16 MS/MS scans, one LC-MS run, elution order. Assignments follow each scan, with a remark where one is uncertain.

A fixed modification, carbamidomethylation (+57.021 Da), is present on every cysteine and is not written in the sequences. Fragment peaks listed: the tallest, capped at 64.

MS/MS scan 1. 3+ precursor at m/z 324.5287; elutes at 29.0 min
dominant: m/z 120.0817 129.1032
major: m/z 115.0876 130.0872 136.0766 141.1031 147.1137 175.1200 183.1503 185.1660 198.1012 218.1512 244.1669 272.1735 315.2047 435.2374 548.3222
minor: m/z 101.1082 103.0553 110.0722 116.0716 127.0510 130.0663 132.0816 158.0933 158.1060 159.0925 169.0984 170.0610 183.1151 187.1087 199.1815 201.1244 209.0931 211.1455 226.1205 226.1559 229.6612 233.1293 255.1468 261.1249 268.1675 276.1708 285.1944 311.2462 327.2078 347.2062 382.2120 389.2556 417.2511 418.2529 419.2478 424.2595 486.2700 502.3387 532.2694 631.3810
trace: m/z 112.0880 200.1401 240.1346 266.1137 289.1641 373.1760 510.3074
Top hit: FKPIGNPAK
Conf.: confident
Calculated mass: 970.5600 Da
Matched intensity: 38%
Bonds covered: 5 of 8
Source protein: Uncharacterized protein (CAALFM_C403320WA, A0A1D8PLS7)
Fragment assignments: 101.1082 [immonium K] | 120.0817 [immonium F] | 129.1032 [y1-H2O] | 130.0872 [y1-NH3] | 147.1137 [y1] | 158.1060 [y3 2+] | 200.1401 [y2-H2O] | 201.1244 [y2-NH3] | 218.1512 [y2] | 268.1675 [internal-PIG] | 276.1708 [b2] | 315.2047 [y3] | 382.2120 [internal-PIGN] | 486.2700 [y5]

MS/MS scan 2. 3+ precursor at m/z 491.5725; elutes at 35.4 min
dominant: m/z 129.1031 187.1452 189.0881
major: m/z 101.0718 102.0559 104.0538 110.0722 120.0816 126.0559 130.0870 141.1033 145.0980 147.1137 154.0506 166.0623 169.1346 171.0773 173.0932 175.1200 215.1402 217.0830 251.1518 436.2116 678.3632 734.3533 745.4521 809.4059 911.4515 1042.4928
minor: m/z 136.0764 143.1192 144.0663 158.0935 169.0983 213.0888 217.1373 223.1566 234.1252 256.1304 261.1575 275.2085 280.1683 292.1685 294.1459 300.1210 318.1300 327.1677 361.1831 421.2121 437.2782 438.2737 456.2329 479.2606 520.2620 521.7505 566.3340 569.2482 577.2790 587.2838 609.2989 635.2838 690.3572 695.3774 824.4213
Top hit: SETLMSEEQYKK
Conf.: confident
Calculated mass: 1471.6865 Da
Matched intensity: 43%
Bonds covered: 10 of 11
Source protein: Glycine cleavage system H protein (GCV3, Q5AKX1)
Fragment assignments: 101.0718 [immonium Q] | 102.0559 [immonium E] | 104.0538 [immonium M] | 129.1031 [y1-H2O] | 130.0870 [y1-NH3] | 136.0764 [immonium Y] | 147.1137 [y1] | 189.0881 [a2] | 217.0830 [b2] | 275.2085 [y2] | 300.1210 [b3-H2O] | 318.1300 [b3] | 438.2737 [y3] | 456.2329 [y7 2+] | 521.7505 [y8 2+] | 566.3340 [y4] | 695.3774 [y5] | 824.4213 [y6] | 911.4515 [y7] | 1042.4928 [y8]

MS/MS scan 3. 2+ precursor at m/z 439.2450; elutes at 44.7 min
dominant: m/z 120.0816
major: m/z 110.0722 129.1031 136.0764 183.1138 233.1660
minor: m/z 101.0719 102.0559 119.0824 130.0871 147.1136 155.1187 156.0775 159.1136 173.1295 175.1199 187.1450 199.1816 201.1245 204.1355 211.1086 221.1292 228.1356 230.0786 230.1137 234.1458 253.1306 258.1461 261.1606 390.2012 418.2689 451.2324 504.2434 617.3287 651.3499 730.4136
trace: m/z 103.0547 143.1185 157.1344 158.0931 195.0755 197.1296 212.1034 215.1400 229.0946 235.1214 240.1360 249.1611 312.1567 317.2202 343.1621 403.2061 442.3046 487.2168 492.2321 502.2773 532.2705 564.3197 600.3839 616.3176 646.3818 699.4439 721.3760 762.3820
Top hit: FLINNEK
Conf.: confident
Calculated mass: 876.4705 Da
Matched intensity: 43%
Bonds covered: 5 of 6
Source protein: Peroxisomal ATPase PEX6 (PEX6, Q59ZE6)
Fragment assignments: 102.0559 [immonium E] | 120.0816 [immonium F] | 129.1031 [y1-H2O] | 130.0871 [y1-NH3] | 147.1136 [y1] | 233.1660 [a2] | 258.1461 [y2-H2O] | 261.1606 [b2] | 390.2012 [y3] | 487.2168 [y4-NH3] | 504.2434 [y4] | 617.3287 [y5] | 730.4136 [y6]

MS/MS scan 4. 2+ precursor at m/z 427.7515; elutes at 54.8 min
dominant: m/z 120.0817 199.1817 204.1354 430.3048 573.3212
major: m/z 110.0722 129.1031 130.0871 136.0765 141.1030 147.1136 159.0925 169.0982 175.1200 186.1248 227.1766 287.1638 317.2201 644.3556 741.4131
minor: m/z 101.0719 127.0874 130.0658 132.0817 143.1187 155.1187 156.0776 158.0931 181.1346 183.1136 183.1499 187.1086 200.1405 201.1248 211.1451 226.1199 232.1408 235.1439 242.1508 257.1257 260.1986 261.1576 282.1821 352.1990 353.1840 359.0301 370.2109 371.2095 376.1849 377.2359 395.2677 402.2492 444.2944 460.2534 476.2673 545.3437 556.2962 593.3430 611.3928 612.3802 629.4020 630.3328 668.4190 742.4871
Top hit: IPAPGLMR
Conf.: confident
Calculated mass: 853.4844 Da
Matched intensity: 19%
Bonds covered: 5 of 7
Source protein: General negative regulator of transcription subunit 1 (CDC39, A0A1D8PQD2)
Fragment assignments: 158.0931 [y1-NH3] | 175.1200 [y1] | 183.1499 [a2] | 211.1451 [b2] | 282.1821 [b3] | 287.1638 [y5 2+] | 371.2095 [y7 2+] | 476.2673 [y4] | 556.2962 [y5-NH3] | 573.3212 [y5] | 644.3556 [y6] | 741.4131 [y7]

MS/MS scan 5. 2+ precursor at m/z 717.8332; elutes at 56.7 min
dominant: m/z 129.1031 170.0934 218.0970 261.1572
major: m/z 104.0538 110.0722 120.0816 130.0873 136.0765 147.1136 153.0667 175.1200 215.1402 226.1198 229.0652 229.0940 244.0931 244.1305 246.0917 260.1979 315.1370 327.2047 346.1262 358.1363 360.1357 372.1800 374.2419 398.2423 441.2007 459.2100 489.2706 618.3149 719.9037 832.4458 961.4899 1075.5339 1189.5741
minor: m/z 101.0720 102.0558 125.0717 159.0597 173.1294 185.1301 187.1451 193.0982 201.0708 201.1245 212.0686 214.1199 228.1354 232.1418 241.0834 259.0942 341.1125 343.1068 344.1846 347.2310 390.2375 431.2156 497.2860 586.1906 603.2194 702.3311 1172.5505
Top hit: NMNNEITEDINK
Conf.: confident
Calculated mass: 1433.6457 Da
Matched intensity: 58%
Bonds covered: 9 of 11
Source protein: FG-nucleoporin (NUP49, A0A1D8PFQ0)
Fragment assignments: 102.0558 [immonium E] | 104.0538 [immonium M] | 129.1031 [y1-H2O] | 130.0873 [y1-NH3] | 147.1136 [y1] | 187.1451 [internal-IT-CO] | 215.1402 [internal-IT] | 218.0970 [a2] | 228.1354 [internal-IN] | 229.0652 [b2-NH3] | 229.0940 [internal-NN] | 244.0931 [internal-NE] | 244.1305 [y2-NH3] | 246.0917 [b2] | 261.1572 [y2] | 343.1068 [b3-NH3] | 344.1846 [internal-EIT] | 346.1262 [internal-TED] | 358.1363 [internal-NNE] | 360.1357 [b3] | 374.2419 [y3] | 459.2100 [internal-ITED] | 489.2706 [y4] | 586.1906 [b5-NH3] | 603.2194 [b5] | 618.3149 [y5] | 702.3311 [y6-NH3] | 832.4458 [y7] | 961.4899 [y8] | 1075.5339 [y9] | 1172.5505 [y10-NH3] | 1189.5741 [y10]

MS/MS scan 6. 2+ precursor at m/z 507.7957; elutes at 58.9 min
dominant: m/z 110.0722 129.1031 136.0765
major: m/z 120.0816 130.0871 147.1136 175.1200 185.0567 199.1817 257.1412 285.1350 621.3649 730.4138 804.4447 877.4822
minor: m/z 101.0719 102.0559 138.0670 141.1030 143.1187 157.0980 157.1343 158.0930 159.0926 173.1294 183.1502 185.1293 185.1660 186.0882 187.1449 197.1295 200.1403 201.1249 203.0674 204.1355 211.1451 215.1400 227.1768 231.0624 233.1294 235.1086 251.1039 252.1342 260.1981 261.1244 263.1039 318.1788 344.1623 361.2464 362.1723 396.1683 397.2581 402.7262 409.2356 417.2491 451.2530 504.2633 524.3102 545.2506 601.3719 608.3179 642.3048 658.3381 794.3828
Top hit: IPPFYHIK
Conf.: confident
Calculated mass: 1013.5698 Da
Matched intensity: 49%
Bonds covered: 5 of 7
Source protein: Mitochondrial 15S rRNA processing factor CCM1 (PPR4, A0A1D8PN34)
Fragment assignments: 110.0722 [immonium H] | 120.0816 [immonium F] | 129.1031 [y1-H2O] | 130.0871 [y1-NH3] | 136.0765 [immonium Y] | 147.1136 [y1] | 183.1502 [a2] | 211.1451 [b2] | 260.1981 [y2] | 397.2581 [y3] | 402.7262 [y6 2+] | 451.2530 [y7 2+] | 545.2506 [internal-PFYH] | 642.3048 [internal-PPFYH] | 658.3381 [internal-PFYHI] | 804.4447 [y6]
Apparently also in the isolation window: HFELAIER [z=2] - 175.1200 [y1] | 285.1350 [b2] | 417.2491 [y3] | 601.3719 [y5] | 730.4138 [y6] | 877.4822 [y7]

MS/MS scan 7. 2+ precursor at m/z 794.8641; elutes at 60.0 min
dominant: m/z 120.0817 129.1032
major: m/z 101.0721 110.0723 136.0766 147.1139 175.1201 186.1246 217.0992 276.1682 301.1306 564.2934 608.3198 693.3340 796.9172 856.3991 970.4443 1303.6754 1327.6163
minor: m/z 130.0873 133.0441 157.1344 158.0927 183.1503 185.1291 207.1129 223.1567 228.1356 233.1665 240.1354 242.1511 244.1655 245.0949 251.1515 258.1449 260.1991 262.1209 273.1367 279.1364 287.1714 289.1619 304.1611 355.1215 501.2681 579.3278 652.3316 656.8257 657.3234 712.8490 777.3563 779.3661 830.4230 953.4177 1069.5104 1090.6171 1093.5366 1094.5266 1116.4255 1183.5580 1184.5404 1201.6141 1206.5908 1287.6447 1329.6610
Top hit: FNGSNVNYEFQNR
Conf.: confident
Calculated mass: 1587.7066 Da
Matched intensity: 38%
Bonds covered: 9 of 12
Source protein: Ubiquitin-protein ligase peroxin 2 (PEX2, Q59ZH3)
Fragment assignments: 101.0721 [immonium Q] | 120.0817 [immonium F] | 136.0766 [immonium Y] | 158.0927 [y1-NH3] | 175.1201 [y1] | 245.0949 [b2-NH3] | 262.1209 [b2] | 289.1619 [y2] | 301.1306 [b3-H2O] | 564.2934 [y4] | 693.3340 [y5] | 856.3991 [y6] | 953.4177 [y7-NH3] | 970.4443 [y7] | 1069.5104 [y8] | 1183.5580 [y9] | 1327.6163 [y11]

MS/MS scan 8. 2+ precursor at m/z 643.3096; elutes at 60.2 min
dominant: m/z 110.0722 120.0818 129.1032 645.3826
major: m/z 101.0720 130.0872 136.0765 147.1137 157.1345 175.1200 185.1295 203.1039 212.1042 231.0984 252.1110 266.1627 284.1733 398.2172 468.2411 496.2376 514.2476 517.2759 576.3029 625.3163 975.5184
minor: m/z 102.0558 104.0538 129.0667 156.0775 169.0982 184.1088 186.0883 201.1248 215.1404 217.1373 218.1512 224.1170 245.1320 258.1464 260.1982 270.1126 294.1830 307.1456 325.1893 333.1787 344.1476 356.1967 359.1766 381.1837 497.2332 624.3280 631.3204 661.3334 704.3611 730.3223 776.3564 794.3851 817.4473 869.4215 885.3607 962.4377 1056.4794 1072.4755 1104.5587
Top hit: TEELNFYNQK
Conf.: tentative
Fragment assignments: 101.0720 [immonium Q] | 102.0558 [immonium E] | 120.0818 [immonium F] | 129.1032 [y1-H2O] | 130.0872 [y1-NH3] | 136.0765 [immonium Y] | 147.1137 [y1] | 203.1039 [a2] | 231.0984 [b2] | 258.1464 [y2-NH3]

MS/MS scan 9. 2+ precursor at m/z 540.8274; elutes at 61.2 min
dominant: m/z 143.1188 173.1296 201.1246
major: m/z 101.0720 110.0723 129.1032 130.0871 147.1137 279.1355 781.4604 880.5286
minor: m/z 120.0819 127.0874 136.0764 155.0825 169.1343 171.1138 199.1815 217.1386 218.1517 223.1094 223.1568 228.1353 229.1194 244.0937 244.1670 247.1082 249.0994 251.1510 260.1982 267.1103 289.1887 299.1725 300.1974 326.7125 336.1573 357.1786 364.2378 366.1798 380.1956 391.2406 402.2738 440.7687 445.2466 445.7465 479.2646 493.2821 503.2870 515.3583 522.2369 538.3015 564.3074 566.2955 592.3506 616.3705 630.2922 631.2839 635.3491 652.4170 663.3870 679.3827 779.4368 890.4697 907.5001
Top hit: SLVEHIIAAK
Conf.: confident
Calculated mass: 1079.6339 Da
Matched intensity: 57%
Bonds covered: 8 of 9
Source protein: Large ribosomal subunit protein eL19 (RPL19A, A0A1D8PK40)
Fragment assignments: 110.0723 [immonium H] | 129.1032 [y1-H2O] | 130.0871 [y1-NH3] | 147.1137 [y1] | 173.1296 [a2] | 201.1246 [b2] | 218.1517 [y2] | 223.1568 [internal-HI-CO] | 229.1194 [internal-VE] | 249.0994 [internal-EH-H2O] | 251.1510 [internal-HI] | 267.1103 [internal-EH] | 289.1887 [y3] | 300.1974 [b3] | 326.7125 [y6 2+] | 364.2378 [internal-HII] | 366.1798 [internal-VEH] | 380.1956 [internal-EHI] | 402.2738 [y4] | 440.7687 [y8 2+] | 479.2646 [internal-LVEH] | 493.2821 [internal-EHII] | 515.3583 [y5] | 538.3015 [a5] | 566.2955 [b5] | 652.4170 [y6] | 679.3827 [b6] | 781.4604 [y7] | 880.5286 [y8]
Apparently also in the isolation window: AVQYLNEIK [z=2] - 171.1138 [b2] | 260.1982 [y2] | 299.1725 [b3] | 503.2870 [y4] | 616.3705 [y5] | 779.4368 [y6] | 907.5001 [y7]

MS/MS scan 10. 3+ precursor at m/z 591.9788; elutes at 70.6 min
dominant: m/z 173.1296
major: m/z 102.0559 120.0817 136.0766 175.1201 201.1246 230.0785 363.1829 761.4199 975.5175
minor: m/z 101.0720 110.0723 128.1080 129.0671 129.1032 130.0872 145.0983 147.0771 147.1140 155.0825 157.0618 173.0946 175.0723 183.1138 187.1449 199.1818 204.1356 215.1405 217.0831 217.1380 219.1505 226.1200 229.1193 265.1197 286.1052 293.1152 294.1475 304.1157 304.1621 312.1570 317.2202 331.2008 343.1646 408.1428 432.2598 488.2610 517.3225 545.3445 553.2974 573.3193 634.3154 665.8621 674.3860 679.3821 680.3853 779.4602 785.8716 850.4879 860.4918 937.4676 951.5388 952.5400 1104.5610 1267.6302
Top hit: DNLTPGAPLHASPADLGK
Conf.: fairly confident
Calculated mass: 1772.9057 Da
Matched intensity: 13%
Bonds covered: 6 of 17
Source protein: Succinate dehydrogenase [ubiquinone] flavoprotein subunit, mitochondrial (SDH1, Q5A2A1)
Fragment assignments: 110.0723 [immonium H] | 129.1032 [y1-H2O] | 130.0872 [y1-NH3] | 147.1140 [y1] | 204.1356 [y2] | 230.0785 [b2] | 317.2202 [y3] | 343.1646 [b3] | 665.8621 [y14 2+]
Apparently also in the isolation window: SLSSEYEDVSELKER [z=3] - 175.1201 [y1] | 201.1246 [b2] | 304.1621 [y2] | 432.2598 [y3] | 545.3445 [y4] | 674.3860 [y5] | 761.4199 [y6] | 860.4918 [y7] | 975.5175 [y8] | 1104.5610 [y9] | 1267.6302 [y10]

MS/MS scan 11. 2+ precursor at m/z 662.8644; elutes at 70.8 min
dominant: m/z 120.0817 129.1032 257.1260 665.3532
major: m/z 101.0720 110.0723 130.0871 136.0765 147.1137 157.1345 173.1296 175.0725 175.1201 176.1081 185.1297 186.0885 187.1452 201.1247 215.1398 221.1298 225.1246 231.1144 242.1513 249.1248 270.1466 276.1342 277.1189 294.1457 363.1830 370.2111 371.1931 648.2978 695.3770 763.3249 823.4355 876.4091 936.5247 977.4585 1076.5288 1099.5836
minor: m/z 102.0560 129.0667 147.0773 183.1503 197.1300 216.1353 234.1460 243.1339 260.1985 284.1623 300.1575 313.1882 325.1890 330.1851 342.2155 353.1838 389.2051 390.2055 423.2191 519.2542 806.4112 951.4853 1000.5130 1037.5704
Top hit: SSLTLQSANYIK
Conf.: confident
Calculated mass: 1323.7034 Da
Matched intensity: 25%
Bonds covered: 7 of 11
Source protein: DUF1682 family protein (CAALFM_C207010WA, A0A1D8PHU4)
Fragment assignments: 101.0720 [immonium Q] | 129.1032 [y1-H2O] | 130.0871 [y1-NH3] | 136.0765 [immonium Y] | 147.0773 [a2] | 147.1137 [y1] | 175.0725 [b2] | 260.1985 [y2] | 270.1466 [b3-H2O] | 371.1931 [b4-H2O] | 389.2051 [b4] | 695.3770 [y6] | 806.4112 [y7-NH3] | 823.4355 [y7] | 936.5247 [y8] | 1037.5704 [y9]

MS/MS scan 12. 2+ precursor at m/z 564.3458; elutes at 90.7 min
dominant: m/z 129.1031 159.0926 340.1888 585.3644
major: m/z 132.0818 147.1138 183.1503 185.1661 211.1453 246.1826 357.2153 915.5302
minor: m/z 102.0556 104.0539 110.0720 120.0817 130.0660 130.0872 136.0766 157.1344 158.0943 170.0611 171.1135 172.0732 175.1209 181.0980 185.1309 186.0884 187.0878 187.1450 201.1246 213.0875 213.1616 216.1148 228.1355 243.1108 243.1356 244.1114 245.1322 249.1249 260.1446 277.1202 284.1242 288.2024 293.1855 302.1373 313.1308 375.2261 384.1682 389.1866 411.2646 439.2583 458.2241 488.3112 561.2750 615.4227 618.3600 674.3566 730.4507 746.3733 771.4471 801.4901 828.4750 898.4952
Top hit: VINADTLLIR
Conf.: confident
Calculated mass: 1126.6710 Da
Matched intensity: 18%
Bonds covered: 6 of 9
Source protein: Uncharacterized protein (CAALFM_CR09330CA, A0A1D8PTZ1)
Fragment assignments: 158.0943 [y1-NH3] | 175.1209 [y1] | 185.1661 [a2] | 213.1616 [b2] | 288.2024 [y2] | 357.2153 [y6-NH3 2+] | 615.4227 [y5] | 730.4507 [y6] | 801.4901 [y7] | 898.4952 [y8-NH3] | 915.5302 [y8]
Apparently also in the isolation window: MKETAIANGWPLEVK [z=3] - 147.1138 [y1] | 246.1826 [y2] | 260.1446 [b2] | 375.2261 [y3] | 389.1866 [b3] | 488.3112 [y4] | 561.2750 [b5] | 585.3644 [y5] | 674.3566 [b6] | 771.4471 [y6]

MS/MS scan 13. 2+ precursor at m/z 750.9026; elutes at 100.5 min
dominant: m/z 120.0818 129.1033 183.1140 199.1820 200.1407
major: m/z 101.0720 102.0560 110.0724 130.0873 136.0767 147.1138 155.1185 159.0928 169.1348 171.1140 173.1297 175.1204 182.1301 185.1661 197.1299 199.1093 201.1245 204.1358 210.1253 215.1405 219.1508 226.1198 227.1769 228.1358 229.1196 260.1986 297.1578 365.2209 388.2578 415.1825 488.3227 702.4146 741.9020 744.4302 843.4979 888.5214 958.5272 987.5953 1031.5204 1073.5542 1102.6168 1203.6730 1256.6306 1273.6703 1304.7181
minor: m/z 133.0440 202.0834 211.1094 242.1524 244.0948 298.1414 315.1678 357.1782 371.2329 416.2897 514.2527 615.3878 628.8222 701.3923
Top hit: QVSLDDVENLQIK
Conf.: confident
Calculated mass: 1499.7831 Da
Matched intensity: 39%
Bonds covered: 10 of 12
Source protein: Rab family GTPase (CAALFM_CR06520CA, A0A1D8PT80)
Fragment assignments: 101.0720 [a1] | 102.0560 [immonium E] | 129.1033 [y1-H2O] | 130.0873 [y1-NH3] | 147.1138 [y1] | 200.1407 [a2] | 210.1253 [b2-H2O] | 211.1094 [b2-NH3] | 228.1358 [b2] | 260.1986 [y2] | 297.1578 [b3-H2O] | 298.1414 [b3-NH3] | 315.1678 [b3] | 357.1782 [internal-ENL] | 371.2329 [y3-NH3] | 388.2578 [y3] | 615.3878 [y5] | 628.8222 [y11-NH3 2+] | 741.9020 [prec-H2O 2+] | 744.4302 [y6] | 843.4979 [y7] | 958.5272 [y8] | 1073.5542 [y9] | 1273.6703 [y11]

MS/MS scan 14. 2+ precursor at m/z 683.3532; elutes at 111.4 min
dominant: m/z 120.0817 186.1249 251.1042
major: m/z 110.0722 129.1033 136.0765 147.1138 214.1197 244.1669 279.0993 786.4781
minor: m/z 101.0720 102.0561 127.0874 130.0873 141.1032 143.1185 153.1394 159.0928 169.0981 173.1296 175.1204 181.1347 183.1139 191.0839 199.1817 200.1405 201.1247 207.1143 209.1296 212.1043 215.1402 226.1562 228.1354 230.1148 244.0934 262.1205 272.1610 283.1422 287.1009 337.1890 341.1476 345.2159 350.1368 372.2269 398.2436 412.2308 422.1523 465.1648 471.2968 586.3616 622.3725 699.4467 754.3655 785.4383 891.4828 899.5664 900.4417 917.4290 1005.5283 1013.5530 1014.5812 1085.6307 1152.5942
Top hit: NVFNCFIVGAPK
Conf.: confident
Calculated mass: 1364.6911 Da
Matched intensity: 35%
Bonds covered: 7 of 11
Source protein: Mitochondrial Rho GTPase 1 (GEM1, Q5ABR2)
Fragment assignments: 120.0817 [immonium F] | 129.1033 [y1-H2O] | 130.0873 [y1-NH3] | 147.1138 [y1] | 186.1249 [a2] | 214.1197 [b2] | 226.1562 [y2-H2O] | 228.1354 [internal-VGA] | 244.1669 [y2] | 372.2269 [y4] | 422.1523 [internal-FNC] | 471.2968 [y5] | 891.4828 [y8] | 1005.5283 [y9] | 1152.5942 [y10]
Apparently also in the isolation window: DYADISIAVATPK [z=2] - 279.0993 [b2] | 345.2159 [y3] | 350.1368 [b3] | 465.1648 [b4] | 586.3616 [y6] | 699.4467 [y7] | 786.4781 [y8] | 899.5664 [y9] | 1085.6307 [y11]

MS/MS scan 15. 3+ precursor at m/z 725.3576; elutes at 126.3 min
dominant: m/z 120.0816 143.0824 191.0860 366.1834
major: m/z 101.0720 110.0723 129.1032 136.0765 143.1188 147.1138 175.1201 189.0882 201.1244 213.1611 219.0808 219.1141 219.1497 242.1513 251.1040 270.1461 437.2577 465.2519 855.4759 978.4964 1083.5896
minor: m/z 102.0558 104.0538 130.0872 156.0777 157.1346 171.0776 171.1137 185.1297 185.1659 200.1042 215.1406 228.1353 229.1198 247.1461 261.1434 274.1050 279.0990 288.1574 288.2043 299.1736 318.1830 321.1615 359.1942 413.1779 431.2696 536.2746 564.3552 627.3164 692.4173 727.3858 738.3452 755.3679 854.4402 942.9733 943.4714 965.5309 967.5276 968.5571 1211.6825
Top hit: SMASDIDNEKDLYQYLLR
Conf.: confident
Calculated mass: 2173.0361 Da
Matched intensity: 28%
Bonds covered: 10 of 17
Source protein: Rgd1p (RGD1, A0A1D8PDP3)
Fragment assignments: 101.0720 [immonium Q] | 102.0558 [immonium E] | 104.0538 [immonium M] | 136.0765 [immonium Y] | 175.1201 [y1] | 191.0860 [a2] | 219.0808 [b2] | 274.1050 [internal-ASD] | 288.2043 [y2] | 564.3552 [y4] | 692.4173 [y5] | 855.4759 [y6] | 942.9733 [y15 2+] | 943.4714 [y15 2+ iso1] | 968.5571 [y7] | 978.4964 [y16 2+] | 1083.5896 [y8] | 1211.6825 [y9]

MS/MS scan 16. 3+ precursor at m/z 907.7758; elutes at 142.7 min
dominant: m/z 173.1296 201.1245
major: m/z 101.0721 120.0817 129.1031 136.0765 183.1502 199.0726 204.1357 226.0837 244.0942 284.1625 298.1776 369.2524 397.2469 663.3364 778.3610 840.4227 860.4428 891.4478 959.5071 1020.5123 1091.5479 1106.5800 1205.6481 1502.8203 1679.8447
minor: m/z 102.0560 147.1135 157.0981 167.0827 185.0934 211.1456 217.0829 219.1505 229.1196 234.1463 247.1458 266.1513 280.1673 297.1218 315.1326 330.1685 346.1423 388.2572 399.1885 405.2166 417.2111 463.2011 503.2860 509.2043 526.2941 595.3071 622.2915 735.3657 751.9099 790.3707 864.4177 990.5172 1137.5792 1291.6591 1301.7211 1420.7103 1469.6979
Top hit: TVESFVESYPISNMFVIDGEKDSK
Conf.: fairly confident
Calculated mass: 2720.2891 Da
Matched intensity: 43%
Bonds covered: 11 of 23
Source protein: Uncharacterized protein (CAALFM_C602530CA, Q5AC28)
Fragment assignments: 102.0560 [immonium E] | 120.0817 [immonium F] | 129.1031 [y1-H2O] | 136.0765 [immonium Y] | 147.1135 [y1] | 173.1296 [a2] | 201.1245 [b2] | 234.1463 [y2] | 280.1673 [internal-PIS-H2O] | 298.1776 [internal-PIS] | 330.1685 [b3] | 399.1885 [b4-H2O] | 663.3364 [b6] | 778.3610 [y7] | 840.4227 [y15 2+] | 891.4478 [y8] | 990.5172 [y9] | 1137.5792 [y10] | 1469.6979 [y13] | 1679.8447 [y15]

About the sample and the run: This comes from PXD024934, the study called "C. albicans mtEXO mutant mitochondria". Sample from Candida albicans. Sample conditions: material: isolated mitochondria; extract: FASP trypsin digest. Protein cleavage by trypsin. Acquisition: HCD on LTQ Orbitrap Elite.